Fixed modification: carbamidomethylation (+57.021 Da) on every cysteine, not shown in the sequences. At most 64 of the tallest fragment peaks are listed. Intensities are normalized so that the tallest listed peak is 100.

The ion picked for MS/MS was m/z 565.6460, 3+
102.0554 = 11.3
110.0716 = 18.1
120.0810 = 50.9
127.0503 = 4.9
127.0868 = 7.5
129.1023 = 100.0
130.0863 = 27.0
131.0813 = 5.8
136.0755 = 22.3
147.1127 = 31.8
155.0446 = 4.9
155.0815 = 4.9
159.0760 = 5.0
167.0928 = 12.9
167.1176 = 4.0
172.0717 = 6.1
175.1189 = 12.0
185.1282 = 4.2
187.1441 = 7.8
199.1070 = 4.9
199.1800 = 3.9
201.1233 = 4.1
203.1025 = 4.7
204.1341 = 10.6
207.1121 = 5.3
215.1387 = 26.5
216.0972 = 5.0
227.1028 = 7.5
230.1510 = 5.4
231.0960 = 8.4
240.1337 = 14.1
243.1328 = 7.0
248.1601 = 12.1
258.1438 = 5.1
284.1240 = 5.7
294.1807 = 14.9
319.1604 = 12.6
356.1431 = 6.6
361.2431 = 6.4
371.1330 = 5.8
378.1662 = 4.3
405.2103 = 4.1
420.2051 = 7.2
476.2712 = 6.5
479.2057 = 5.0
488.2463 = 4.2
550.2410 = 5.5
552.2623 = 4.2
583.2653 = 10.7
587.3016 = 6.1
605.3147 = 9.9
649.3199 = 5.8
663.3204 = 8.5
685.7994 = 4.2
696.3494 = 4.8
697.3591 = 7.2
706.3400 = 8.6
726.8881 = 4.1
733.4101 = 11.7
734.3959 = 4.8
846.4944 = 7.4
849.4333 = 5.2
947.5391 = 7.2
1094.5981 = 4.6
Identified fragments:
y1: 147.1127
y2: 248.1601
y3: 361.2431
y4: 476.2712
y5: 605.3147
y6: 733.4101
y7: 846.4944
y8: 947.5391
y9: 1094.5981
y12++: 726.8881
b2: 243.1328
b7: 849.4333
y1-H2O: 129.1023
y1-NH3: 130.0863
y2-H2O: 230.1510
y5-H2O: 587.3016
a2: 215.1387
internal TEF: 378.1662
E immonium: 102.0554
F immonium: 120.0810
Suggested sequence: LEKTEFTLKEDLTK
Match confidence: high
Alternatives: none found
Formula: C76H127N17O26
Monoisotopic mass: 1693.9138 Da
Share of listed intensity explained: 52%
Backbone bonds with an ion: 10 of 13
Protein match: Filamin A-interacting protein 1-like (FILIP1L, Q4L180)
Protein positions: 479-492
Taxon: Homo sapiens

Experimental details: The specimen is from Homo sapiens. The sample: strain: HUVEC (primary human umbilical vein endothelial cells); material: endothelial cells; treatment: interleukin 1-beta; extract: nuclear protein fraction; method: label-free DDA, Q Exactive. Digestion of the proteins employed trypsin. How were the ions fragmented? By HCD.